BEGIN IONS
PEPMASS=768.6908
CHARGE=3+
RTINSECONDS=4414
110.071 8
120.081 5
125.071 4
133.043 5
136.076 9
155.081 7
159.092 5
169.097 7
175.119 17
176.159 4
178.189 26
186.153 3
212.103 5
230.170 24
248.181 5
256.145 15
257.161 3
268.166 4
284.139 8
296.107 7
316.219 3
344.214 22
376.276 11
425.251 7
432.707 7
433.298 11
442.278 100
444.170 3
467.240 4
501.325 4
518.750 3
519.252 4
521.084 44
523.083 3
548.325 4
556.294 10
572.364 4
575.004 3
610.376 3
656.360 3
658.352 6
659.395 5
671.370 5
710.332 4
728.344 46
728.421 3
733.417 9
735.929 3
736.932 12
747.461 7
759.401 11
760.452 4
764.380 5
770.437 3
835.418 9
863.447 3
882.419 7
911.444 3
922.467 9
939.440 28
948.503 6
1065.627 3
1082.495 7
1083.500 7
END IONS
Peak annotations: {"y1": 175.12, "y4": 442.28, "y6": 658.35, "y7": 759.40, "y8": 922.47, "y9": 1082.50, "b1": 344.21, "b3": 556.29, "b5": 728.34, "b7": 882.42, "b8": 939.44, "y2-NH3": 257.16, "y4-NH3": 425.25, "b5-H2O": 710.33, "a1": 316.22, "a8": 911.44, "int PG": 155.08, "int PA": 169.10, "int PGG": 212.10, "int PW-CO": 256.15, "int PAV": 268.17, "int PW": 284.14, "int PWC[Carbamidomethyl]": 444.17, "C(cam) immonium": 133.04, "Y immonium": 136.08, "W immonium": 159.09, "intact tag": 230.17, "y9 M+1": 1083.50}
Likeliest peptide: [TMT6plex]-NPDGDPGGPWC[Carbamidomethyl]YTTDPAVR
Chance of being right: 99%
Calculated monoisotopic mass: 2303.0480 Da; Mass error: +1.1 ppm; Intensity explained: 61%; Protein's organism: Homo sapiens; Residues the ladder does not order: P2-D3, G4-D5, P6-G7, P9-W10, T14-D15, P16-V18

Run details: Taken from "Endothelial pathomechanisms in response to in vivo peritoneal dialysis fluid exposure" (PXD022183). The sample material stems from Homo sapiens. The proteins were cleaved with trypsin. Fragmentation: HCD; instrument: Q Exactive.